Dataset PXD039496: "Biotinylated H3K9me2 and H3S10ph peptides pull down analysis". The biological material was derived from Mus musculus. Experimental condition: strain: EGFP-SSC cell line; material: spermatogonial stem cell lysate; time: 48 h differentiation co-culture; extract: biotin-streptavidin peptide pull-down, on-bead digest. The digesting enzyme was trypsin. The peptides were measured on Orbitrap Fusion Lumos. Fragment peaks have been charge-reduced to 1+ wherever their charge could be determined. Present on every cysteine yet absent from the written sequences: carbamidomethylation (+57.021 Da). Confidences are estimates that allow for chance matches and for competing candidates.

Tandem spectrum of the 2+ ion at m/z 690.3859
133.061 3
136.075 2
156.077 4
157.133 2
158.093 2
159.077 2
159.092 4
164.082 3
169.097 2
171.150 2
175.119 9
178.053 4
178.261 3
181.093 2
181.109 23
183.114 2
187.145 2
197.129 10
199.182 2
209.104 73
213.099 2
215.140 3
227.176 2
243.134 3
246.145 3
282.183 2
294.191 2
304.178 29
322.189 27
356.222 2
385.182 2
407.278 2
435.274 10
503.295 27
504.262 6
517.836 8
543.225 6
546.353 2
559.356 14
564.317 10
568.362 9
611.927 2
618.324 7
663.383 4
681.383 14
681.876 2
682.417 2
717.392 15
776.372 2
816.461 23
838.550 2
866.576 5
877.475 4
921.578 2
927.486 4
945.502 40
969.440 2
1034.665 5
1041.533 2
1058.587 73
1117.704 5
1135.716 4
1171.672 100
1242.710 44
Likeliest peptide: HAILEVVDSQLR
Estimated confidence: 0.99
Mods: none; Formula: C60H102N18O19; Monoisotopic mass: 1378.7569 Da; Error: +0.3 ppm; Explained intensity: 81%; Cleavages seen: 9 of 11; Protein's organism: Mus musculus; Order not shown by the fragments: S9-L11
Peak labels:
m/z 158.093: y1-NH3+
m/z 175.119: y1+
m/z 181.109: a2+
m/z 199.182: int IL-CO
m/z 209.104: b2+
m/z 215.140: int LE-CO
m/z 227.176: int IL
m/z 243.134: int LE
m/z 294.191: a3+
m/z 304.178: b3-H2O+
m/z 322.189: b3+
m/z 356.222: int ILE
m/z 407.278: a4+
m/z 435.274: b4+
m/z 503.295: y4+
m/z 564.317: b5+
m/z 618.324: y5+
m/z 663.383: b6+
m/z 681.383: prec-H2O++
m/z 681.876: prec-NH3++
m/z 717.392: y6+
m/z 816.461: y7+
m/z 877.475: b8+
m/z 927.486: y8-H2O+
m/z 945.502: y8+
m/z 1058.587: y9+
m/z 1171.672: y10+
m/z 1242.710: y11+